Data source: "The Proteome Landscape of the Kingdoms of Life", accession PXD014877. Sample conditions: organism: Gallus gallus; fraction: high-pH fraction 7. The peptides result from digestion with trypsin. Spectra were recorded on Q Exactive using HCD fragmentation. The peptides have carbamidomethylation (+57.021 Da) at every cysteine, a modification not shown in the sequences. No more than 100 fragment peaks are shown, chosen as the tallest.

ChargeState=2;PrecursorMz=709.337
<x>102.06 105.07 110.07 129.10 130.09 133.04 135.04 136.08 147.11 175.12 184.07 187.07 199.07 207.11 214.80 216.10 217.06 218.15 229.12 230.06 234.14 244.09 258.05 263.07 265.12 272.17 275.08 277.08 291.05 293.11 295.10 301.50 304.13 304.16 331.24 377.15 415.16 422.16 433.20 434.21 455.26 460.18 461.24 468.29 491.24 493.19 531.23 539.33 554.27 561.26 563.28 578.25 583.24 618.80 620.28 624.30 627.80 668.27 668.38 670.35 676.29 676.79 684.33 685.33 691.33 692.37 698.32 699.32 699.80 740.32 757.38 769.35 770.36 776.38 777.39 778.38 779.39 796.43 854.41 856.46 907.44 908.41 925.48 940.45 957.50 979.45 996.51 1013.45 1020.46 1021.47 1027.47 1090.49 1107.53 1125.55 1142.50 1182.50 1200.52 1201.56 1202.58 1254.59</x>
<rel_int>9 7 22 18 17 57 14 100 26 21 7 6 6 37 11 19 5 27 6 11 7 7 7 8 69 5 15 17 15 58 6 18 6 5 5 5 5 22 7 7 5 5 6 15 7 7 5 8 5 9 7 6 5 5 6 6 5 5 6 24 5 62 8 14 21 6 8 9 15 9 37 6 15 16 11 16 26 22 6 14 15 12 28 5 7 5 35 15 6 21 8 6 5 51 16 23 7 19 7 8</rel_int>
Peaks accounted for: y1 147.11, y2 218.15, y3 331.24, y4 468.29, y5 539.33, y6 668.38, y7 796.43, y8 925.48, y9 996.51, y10 1125.55, y10^2+ 563.28, y11 1254.59, y11^2+ 627.80, b2 293.11, b3 422.16, b4 493.19, b10 1200.52, y1-H2O 129.10, y1-NH3 130.09, y10-H2O 1107.53, y10-H2O^2+ 554.27, y11-H2O^2+ 618.80, b10-H2O 1182.50, a2 265.12, imm(E) 102.06, imm(H) 110.07, imm(Y) 136.08
Match: YEEAEQEAHLAK
Confidence in the match: very strong
Modified residues: none
Formula: C61H92N16O23
Matched intensity: 41%
Bond coverage: 11 of 11
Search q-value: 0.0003
Protein's organism: Gallus gallus
Observed mass: 1416.659 Da
Stretches of unproven order: none